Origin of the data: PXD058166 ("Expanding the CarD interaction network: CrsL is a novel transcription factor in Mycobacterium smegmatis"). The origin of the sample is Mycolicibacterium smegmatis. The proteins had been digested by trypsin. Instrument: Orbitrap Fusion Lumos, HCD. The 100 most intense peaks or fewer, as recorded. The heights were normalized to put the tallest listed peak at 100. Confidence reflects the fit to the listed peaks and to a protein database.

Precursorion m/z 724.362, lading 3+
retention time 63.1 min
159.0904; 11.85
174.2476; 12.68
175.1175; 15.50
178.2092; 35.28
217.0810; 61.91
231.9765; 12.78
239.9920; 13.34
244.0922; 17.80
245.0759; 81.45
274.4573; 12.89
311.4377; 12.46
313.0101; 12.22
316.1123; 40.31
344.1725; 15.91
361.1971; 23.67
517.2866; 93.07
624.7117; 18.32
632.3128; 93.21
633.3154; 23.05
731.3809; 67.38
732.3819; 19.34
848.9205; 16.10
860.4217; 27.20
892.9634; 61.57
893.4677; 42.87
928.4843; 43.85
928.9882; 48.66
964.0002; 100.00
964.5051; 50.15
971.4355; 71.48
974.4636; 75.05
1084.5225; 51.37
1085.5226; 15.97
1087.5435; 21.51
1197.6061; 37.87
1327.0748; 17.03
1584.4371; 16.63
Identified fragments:
175.1175  y1
361.1971  y2
517.2866  y4
632.3128  y5
731.3809  y6
860.4217  y7
974.4636  y8
1087.5435  y9
892.9634  y15^2
928.4843  y16^2
964.0002  y17^2
245.0759  b2
316.1123  b3
971.4355  b9
1084.5225  b10
1197.6061  b11
344.1725  y2-NH3
217.0810  a2
244.0922  internal NE
159.0904  imm W
633.3154  y5 isotope
732.3819  y6 isotope
893.4677  y15^2 isotope
928.9882  y16^2 isotope
964.5051  y17^2 isotope
1085.5226  b10 isotope
Peptide: DEAAAERLDILNEVDGVWR
Assignment confidence: 0.99
Other contenders: none
Elemental formula: C93H147N27O33; Intensity explained: 87%; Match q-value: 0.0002; Species: Mycolicibacterium smegmatis